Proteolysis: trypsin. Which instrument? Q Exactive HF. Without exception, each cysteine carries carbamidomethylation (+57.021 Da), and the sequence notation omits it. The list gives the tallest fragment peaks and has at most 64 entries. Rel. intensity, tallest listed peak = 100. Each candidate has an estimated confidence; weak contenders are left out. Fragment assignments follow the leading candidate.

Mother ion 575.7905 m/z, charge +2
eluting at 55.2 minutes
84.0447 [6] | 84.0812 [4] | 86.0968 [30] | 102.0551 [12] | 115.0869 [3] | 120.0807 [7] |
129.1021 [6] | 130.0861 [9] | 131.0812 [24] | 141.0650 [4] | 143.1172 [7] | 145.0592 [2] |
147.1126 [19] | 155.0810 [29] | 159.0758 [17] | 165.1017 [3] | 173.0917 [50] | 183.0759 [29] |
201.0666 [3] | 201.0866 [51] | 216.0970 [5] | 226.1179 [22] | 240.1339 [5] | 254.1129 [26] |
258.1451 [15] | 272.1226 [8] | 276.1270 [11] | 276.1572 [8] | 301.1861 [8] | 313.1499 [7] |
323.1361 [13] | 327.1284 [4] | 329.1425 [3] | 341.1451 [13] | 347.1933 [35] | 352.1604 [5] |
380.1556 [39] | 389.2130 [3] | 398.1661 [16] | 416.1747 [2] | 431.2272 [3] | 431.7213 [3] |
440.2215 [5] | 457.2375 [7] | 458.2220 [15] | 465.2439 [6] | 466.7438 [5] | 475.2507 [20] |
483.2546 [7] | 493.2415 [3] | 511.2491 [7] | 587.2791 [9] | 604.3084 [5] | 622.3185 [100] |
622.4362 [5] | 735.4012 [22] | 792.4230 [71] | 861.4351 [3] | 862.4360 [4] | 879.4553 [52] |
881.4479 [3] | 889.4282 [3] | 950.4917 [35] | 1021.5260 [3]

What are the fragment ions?
147.1126 y1 +K, 276.1572 y2 +E, 347.1933 y3 +A, 475.2507 y4 +Q, 622.3185 y5 +F, 735.4012 y6 +I, 792.4230 y7 +G, 879.4553 y8 +S, 950.4917 y9 +A, 1021.5260 y10 +A, 201.0866 b2 +EA, 272.1226 b3 +A, 416.1747 b5 +SG, 129.1021 y1-H2O, 130.0861 y1-NH3, 258.1451 y2-H2O, 457.2375 y4-H2O, 458.2220 y4-NH3, 604.3084 y5-H2O, 862.4360 y8-NH3, 431.2272 y8-H2O++, 431.7213 y8-NH3++, 466.7438 y9-H2O++, 183.0759 b2-H2O, 254.1129 b3-H2O, 341.1451 b4-H2O, 398.1661 b5-H2O, 511.2491 b6-H2O, 102.0551 a1, 173.0917 a2, 131.0812 int(AS-CO), 141.0650 int(AS-H2O), 145.0592 int(SG), 159.0758 int(AS), 216.0970 int(ASG), 329.1425 int(QAE), 84.0447 E-H2O immonium, 84.0812 K-NH3 immonium, 86.0968 L/I immonium, 120.0807 F immonium

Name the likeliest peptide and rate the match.
EAASGIFQAEK
Match confidence: 0.99
Could also be: none close

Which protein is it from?
FAD dependent acyl-CoA dehydrogenase (BATR1942_14330, A0ABN3ZFG1), residues 581 to 591.

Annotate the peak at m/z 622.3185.
For m/z 622.3185, the assignment is y5: the last 5 residues (FQAEK), charge 1+.

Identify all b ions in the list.
b2, b3 and b5.